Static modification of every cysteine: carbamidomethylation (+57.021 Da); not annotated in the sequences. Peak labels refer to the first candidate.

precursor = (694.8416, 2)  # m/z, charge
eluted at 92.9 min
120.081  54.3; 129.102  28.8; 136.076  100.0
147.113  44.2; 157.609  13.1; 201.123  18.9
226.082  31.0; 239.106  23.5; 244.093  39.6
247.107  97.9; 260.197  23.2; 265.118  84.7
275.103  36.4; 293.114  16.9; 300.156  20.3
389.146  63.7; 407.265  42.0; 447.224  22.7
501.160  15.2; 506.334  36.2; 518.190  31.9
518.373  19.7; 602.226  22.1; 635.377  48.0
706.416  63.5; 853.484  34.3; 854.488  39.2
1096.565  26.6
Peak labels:
| m/z | ion |
|---|---|
| 147.113 | y1 +K |
| 260.197 | y2 +L |
| 407.265 | y3 +F |
| 506.334 | y4 +V |
| 635.377 | y5 +E |
| 706.416 | y6 +A |
| 853.484 | y7 +F |
| 1096.565 | y9 +NE |
| 293.114 | b2 +EY |
| 129.102 | y1-H2O |
| 275.103 | b2-H2O |
| 389.146 | b3-H2O |
| 518.190 | b4-H2O |
| 265.118 | a2 |
| 226.082 | internal NE-H2O |
| 244.093 | internal NE |
| 300.156 | internal AEV |
| 447.224 | internal FAEV |
| 120.081 | immonium F |
| 136.076 | immonium Y |
Putative peptide: EYNEFAEVFLK
Posterior probability: 99%
PTMs: none
Formula: C66H93N13O20
Monoisotopic mass: 1387.6660 Da
Precursor error: +1.9 ppm
Share of listed intensity explained: 77%
Backbone bonds with an ion: 8 of 10
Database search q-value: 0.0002
Precursor neutral mass: 1387.669 Da
Order not fixed by the main ion series: E1-Y2, N3-E4

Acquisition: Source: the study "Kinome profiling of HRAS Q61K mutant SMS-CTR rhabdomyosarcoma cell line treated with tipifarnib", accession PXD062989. Source organism: Homo sapiens. The sample: strain: SMS-CTR; material: rhabdomyosarcoma cell line; genotype: HRAS Q61K mutant; extract: multiplexed kinase inhibitor bead enrichment. The digesting enzyme was trypsin. Recorded with HCD fragmentation (instrument: Q Exactive HF).